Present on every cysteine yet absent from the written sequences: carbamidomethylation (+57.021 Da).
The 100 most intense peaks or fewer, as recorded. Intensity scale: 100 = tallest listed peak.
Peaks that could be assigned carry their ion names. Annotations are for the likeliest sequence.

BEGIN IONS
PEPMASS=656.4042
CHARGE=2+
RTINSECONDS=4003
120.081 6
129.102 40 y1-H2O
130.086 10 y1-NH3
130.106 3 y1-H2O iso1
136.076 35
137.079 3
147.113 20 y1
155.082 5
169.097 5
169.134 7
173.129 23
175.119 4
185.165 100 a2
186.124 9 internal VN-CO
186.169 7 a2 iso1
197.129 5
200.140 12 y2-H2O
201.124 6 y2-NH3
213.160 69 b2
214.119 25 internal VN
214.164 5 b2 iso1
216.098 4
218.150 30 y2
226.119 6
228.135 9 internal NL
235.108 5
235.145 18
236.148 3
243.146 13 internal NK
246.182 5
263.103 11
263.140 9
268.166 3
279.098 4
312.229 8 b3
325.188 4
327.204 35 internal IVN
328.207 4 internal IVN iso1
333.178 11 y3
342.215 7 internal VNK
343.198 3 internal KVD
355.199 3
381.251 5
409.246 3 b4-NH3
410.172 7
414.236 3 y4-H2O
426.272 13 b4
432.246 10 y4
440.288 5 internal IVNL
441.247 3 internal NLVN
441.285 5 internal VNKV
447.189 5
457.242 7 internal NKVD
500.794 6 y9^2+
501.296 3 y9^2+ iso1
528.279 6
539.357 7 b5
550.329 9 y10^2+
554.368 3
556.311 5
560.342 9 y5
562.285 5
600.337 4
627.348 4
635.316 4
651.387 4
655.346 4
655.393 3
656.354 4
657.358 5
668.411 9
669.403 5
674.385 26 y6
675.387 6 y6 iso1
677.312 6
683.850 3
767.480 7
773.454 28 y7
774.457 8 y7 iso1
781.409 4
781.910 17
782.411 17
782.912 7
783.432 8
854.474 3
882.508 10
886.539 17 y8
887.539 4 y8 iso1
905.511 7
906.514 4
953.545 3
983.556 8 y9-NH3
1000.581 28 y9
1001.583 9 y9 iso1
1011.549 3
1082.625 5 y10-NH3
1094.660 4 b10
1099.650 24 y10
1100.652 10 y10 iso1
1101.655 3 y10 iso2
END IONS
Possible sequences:
- VIVNLVNKVDAK | 99%
Backbone bonds with an ion: 10 of 11
From protein: Large ribosomal subunit protein uL4 (rplD, Q8RIF6)
Location: 138-149
Species: Fusobacterium nucleatum
Neutral mass: 1310.794 Da
Residues whose order the peaks leave open: V1-I2

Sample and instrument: Material from Fusobacterium nucleatum subsp. nucleatum ATCC 23726 was analysed. Conditions of this sample: strain: ATCC 23726; material: cells; genome: NZ_CP028109.1. Cleavage enzyme: trypsin. Fragmentation was carried out by HCD, with Orbitrap Fusion as the instrument.